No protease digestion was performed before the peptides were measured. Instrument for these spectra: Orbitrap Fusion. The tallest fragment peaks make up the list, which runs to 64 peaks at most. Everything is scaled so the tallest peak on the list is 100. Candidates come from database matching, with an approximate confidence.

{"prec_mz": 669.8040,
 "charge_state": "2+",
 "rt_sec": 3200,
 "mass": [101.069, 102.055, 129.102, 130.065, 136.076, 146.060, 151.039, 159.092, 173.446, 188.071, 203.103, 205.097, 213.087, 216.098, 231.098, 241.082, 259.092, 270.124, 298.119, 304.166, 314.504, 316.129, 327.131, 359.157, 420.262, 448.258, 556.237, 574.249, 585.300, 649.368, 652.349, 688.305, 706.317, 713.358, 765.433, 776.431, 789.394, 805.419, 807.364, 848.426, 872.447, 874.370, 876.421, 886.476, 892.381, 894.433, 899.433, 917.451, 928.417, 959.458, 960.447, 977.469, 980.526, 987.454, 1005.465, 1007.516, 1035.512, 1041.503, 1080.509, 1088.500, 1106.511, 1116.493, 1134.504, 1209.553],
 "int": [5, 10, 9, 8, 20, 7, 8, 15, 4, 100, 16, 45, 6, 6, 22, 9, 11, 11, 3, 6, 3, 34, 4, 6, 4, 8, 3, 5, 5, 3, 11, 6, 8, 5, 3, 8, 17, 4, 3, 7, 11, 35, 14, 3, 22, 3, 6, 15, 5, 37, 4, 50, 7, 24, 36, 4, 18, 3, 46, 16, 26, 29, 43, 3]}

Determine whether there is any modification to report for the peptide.
No, none to report.

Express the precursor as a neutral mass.
1337.593 Da, where the mass equals 2 times (m/z − 1.00728).

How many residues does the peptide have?
Its length is 10 residues.

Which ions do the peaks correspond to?
m/z 205.097: y1
m/z 789.394: y6
m/z 917.451: y7
m/z 1080.509: y8
m/z 1209.553: y9
m/z 259.092: b2
m/z 706.317: b5
m/z 892.381: b7
m/z 1005.465: b8
m/z 1134.504: b9
m/z 316.129: y2-H2O
m/z 899.433: y7-H2O
m/z 241.082: b2-H2O
m/z 688.305: b5-H2O
m/z 874.370: b7-H2O
m/z 987.454: b8-H2O
m/z 1116.493: b9-H2O
m/z 102.055: a1
m/z 231.098: a2
m/z 977.469: a8
m/z 1106.511: a9
m/z 136.076: immonium Y
m/z 159.092: immonium W

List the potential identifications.
EEYQREGIEW
Conf.: confident, 99%
Likely also present: TEQSQIKGYVW (2+, m/z 669.84): y2 304.166, b3 359.157, b5 574.249, y5 652.349, y6 765.433, b8 872.447, y8 980.526, b9 1035.512